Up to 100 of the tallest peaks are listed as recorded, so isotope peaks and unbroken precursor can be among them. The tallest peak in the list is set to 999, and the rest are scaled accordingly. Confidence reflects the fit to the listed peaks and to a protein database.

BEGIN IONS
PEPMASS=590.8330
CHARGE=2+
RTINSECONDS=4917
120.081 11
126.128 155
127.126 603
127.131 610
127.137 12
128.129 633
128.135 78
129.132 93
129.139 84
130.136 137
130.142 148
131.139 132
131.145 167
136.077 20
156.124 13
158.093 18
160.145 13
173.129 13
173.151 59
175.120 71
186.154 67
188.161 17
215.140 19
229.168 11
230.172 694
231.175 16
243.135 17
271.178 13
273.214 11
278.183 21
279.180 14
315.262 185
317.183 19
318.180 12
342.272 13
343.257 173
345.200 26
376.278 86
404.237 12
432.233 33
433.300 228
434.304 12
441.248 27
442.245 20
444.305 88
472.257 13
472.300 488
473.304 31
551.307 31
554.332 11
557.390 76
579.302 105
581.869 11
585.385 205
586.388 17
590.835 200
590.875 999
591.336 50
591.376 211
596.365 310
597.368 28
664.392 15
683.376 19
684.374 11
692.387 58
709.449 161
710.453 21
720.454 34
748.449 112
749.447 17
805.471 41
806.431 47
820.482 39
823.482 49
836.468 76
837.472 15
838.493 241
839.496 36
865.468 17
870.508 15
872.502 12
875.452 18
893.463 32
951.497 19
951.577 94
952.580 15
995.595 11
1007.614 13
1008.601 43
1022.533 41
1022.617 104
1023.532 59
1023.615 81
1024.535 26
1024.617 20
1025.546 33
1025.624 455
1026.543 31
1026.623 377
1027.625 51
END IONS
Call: [+229.1629]-DSFINSLR, 90%
Error: +5.4 ppm
Explained intensity: 43%
Cleavages seen: 7 of 7
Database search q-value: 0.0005
Source protein: Periplasmic binding protein (Dhaf_3249, B8G1L5)
Residues: 137-144
Protein's organism: Desulfitobacterium hafniense
Precursor neutral mass: 1179.651 Da
Assigned peaks: 120.081 [immonium F]; 126.128 [reporter]; 127.126 [reporter]; 127.131 [reporter]; 127.137 [reporter]; 128.129 [reporter]; 128.135 [reporter]; 129.132 [reporter]; 129.139 [reporter]; 130.136 [reporter]; 130.142 [reporter]; 131.139 [reporter]; 131.145 [reporter]; 158.093 [y1-NH3]; 175.120 [y1]; 230.172 [whole tag]; 231.175 [whole tag iso1]; 271.178 [y2-NH3]; 345.200 [b1]; 404.237 [a2]; 432.233 [b2]; 472.257 [y4-NH3]; 551.307 [a3]; 579.302 [b3]; 590.835 [precursor^2]; 591.336 [precursor^2 iso1]; 664.392 [a4]; 692.387 [b4]; 806.431 [b5]; 836.468 [y7]; 837.472 [y7 iso1]; 865.468 [a6]; 875.452 [b6-H2O]; 893.463 [b6]

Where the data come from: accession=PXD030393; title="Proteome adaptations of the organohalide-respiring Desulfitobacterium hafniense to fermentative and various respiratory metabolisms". The biological source of the sample is Desulfitobacterium hafniense DCB-2. Experimental condition: strain: DCB-2; material: cells; extract: OFF-Gel peptide fraction; fraction: 07. The protease used was trypsin. Which instrument and fragmentation? Orbitrap Fusion Lumos and HCD.